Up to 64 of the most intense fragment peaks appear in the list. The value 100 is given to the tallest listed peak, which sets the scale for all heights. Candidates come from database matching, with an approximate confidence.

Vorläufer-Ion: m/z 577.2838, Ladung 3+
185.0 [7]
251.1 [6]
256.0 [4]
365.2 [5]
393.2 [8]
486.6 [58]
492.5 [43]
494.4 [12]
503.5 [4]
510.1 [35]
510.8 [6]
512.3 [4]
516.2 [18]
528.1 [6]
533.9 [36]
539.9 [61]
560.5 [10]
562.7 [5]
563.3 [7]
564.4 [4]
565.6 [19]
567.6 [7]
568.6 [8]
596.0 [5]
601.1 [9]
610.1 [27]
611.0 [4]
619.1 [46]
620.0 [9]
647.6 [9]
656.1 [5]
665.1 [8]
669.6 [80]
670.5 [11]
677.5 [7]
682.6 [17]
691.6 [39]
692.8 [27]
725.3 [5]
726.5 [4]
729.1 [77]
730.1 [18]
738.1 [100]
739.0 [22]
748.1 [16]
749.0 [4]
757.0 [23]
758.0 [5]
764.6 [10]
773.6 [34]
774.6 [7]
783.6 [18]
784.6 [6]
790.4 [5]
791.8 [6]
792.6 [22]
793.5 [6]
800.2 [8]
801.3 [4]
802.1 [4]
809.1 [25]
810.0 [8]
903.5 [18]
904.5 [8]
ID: [+42.0106]-AAAHTPREENVYMAK
Confidence in the match: confident
Modified residues: acetylation on the N-terminus
Explained intensity: 53%
Bonds covered: 11 of 14
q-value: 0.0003
Matched peaks:
185.0 [7] b2
251.1 [6] unassigned
256.0 [4] b3
365.2 [5] unassigned
393.2 [8] b4
486.6 [58] unassigned
492.5 [43] y8 2+ or y12 3+
494.4 [12] unassigned
503.5 [4] b9 2+
510.1 [35] unassigned
510.8 [6] unassigned
512.3 [4] y4
516.2 [18] y13 3+
528.1 [6] unassigned
533.9 [36] unassigned
539.9 [61] y14 3+
560.5 [10] b10 2+
562.7 [5] unassigned
563.3 [7] unassigned
564.4 [4] unassigned
565.6 [19] unassigned
567.6 [7] unassigned
568.6 [8] unassigned
596.0 [5] unassigned
601.1 [9] b11-H2O 2+
610.1 [27] b11 2+ or y10-H2O 2+
611.0 [4] unassigned
619.1 [46] y10 2+
620.0 [9] unassigned
647.6 [9] unassigned
656.1 [5] unassigned
665.1 [8] unassigned
669.6 [80] y11 2+
670.5 [11] unassigned
677.5 [7] unassigned
682.6 [17] unassigned
691.6 [39] b12 2+
692.8 [27] unassigned
725.3 [5] y6
726.5 [4] unassigned
729.1 [77] unassigned
730.1 [18] unassigned
738.1 [100] y12 2+
739.0 [22] unassigned
748.1 [16] b13-H2O 2+
749.0 [4] unassigned
757.0 [23] b13 2+
758.0 [5] unassigned
764.6 [10] unassigned
773.6 [34] y13 2+
774.6 [7] unassigned
783.6 [18] b14-H2O 2+
784.6 [6] unassigned
790.4 [5] unassigned
791.8 [6] unassigned
792.6 [22] b14 2+
793.5 [6] unassigned
800.2 [8] unassigned
801.3 [4] unassigned
802.1 [4] unassigned
809.1 [25] y14 2+
810.0 [8] unassigned
903.5 [18] unassigned
904.5 [8] unassigned

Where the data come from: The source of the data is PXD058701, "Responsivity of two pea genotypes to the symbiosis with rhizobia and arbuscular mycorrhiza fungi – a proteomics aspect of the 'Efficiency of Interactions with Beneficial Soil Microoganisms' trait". The biological material was derived from Lathyrus oleraceus. Sample conditions: strain: k-3358 (low responsive); material: root; treatment: non-inoculated control; time: 4 weeks growth; medium: non-sterile soil. Digestion: trypsin. The peptide ions were fragmented by CID; the mass spectrometer was LTQ Orbitrap. The fragment scans are low resolution (about ±0.5 m/z).